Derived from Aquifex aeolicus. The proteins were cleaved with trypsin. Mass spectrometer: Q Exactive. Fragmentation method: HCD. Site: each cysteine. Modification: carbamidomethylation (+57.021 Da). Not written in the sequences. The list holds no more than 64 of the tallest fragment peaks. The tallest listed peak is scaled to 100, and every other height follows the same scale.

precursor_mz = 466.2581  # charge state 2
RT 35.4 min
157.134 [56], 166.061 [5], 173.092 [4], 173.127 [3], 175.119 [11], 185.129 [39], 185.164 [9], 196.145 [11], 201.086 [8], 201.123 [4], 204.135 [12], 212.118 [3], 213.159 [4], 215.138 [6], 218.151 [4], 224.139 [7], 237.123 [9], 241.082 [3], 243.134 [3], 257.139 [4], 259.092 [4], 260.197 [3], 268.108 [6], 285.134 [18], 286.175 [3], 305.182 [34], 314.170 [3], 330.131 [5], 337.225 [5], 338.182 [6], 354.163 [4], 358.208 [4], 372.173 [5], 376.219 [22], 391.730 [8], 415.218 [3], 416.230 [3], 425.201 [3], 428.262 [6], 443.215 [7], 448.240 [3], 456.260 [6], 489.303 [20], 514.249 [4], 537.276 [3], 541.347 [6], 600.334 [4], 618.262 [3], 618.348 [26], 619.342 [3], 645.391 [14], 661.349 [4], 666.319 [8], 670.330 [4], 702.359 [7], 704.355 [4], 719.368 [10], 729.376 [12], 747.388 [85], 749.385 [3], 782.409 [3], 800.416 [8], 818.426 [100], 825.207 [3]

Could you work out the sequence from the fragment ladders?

The precursor has m/z 466.2581 and charge 2+, which gives a neutral mass of 930.502 Da.

The y-ion series, read from the C-terminus, with a start of 19.018 (water plus a proton):
y2 204.135: +185.117 = maybe G + K; order not shown
y3 305.182: +101.047 = T
y4 376.219: +71.037 = A
y5 489.303: +113.084 = L/I
y6 618.348: +129.045 = E
y7 747.388: +129.040 = E
y8 818.426: +71.038 = A
MH+ exceeds the last y ion by 113.08, corresponding to L/I

Start at 1.007 (a proton) and follow the b series from the N-terminus:
b2 185.129: +184.122 = maybe A + L/I; order not shown
b3 314.170: +129.041 = E
b4 443.215: +129.045 = E

Reading, N- to C-terminus: LAEELAT[185.117] (unresolved stretches are given as masses). L is written for L/I.

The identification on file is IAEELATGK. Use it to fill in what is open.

185.117: GK, 185.116 by calculation
Calculated mass 930.502 Da; observed 930.502 Da.

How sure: 99%
Labelled peaks:
204.135,y2+
305.182,y3+
376.219,y4+
489.303,y5+
618.348,y6+
747.388,y7+
818.426,y8+
185.129,b2+
314.170,b3+
443.215,b4+
358.208,y4-H2O+
600.334,y6-H2O+
729.376,y7-H2O+
800.416,y8-H2O+
425.201,b4-H2O+
157.134,a2+
286.175,a3+
415.218,a4+
173.092,int AT
201.086,int AE
215.138,int EL-CO
241.082,int EE-H2O
243.134,int EL
259.092,int EE
330.131,int AEE